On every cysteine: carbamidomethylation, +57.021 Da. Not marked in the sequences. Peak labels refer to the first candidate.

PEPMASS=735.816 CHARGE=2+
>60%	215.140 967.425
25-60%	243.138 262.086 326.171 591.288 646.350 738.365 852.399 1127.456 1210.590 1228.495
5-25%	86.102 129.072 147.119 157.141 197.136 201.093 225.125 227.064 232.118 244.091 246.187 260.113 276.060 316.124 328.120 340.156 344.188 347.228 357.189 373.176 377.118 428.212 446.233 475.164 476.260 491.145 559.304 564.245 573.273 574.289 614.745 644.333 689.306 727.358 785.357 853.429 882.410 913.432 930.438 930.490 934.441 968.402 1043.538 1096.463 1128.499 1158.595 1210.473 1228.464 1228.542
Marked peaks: a2 at 215.14, b2-H2O at 225.13, b2 at 243.14, b3-H2O at 326.17, b3 at 344.19, y3 at 347.23, y4 at 476.26, y9 2+ at 564.25, y5-H2O at 573.27, y5 at 591.29, y10 2+ at 614.75, y6 at 738.37, y7 at 852.40, y8 at 967.43, y9 at 1127.46, y10-H2O at 1210.47, y10 at 1228.50
Best match: EITCDNFDETVK
Match probability: 0.99
Mods: only the fixed ones
Calculated mass: 1469.6344 Da
Explained intensity: 45%
Cleavages seen: 8 of 11
Taxon: Homo sapiens

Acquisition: The biological source of the sample is Homo sapiens. Sample conditions: strain: induced pluripotent stem cell line 606A1, passage 46; material: cell lysate. The proteins were cleaved with trypsin. Instrument = TripleTOF 5600.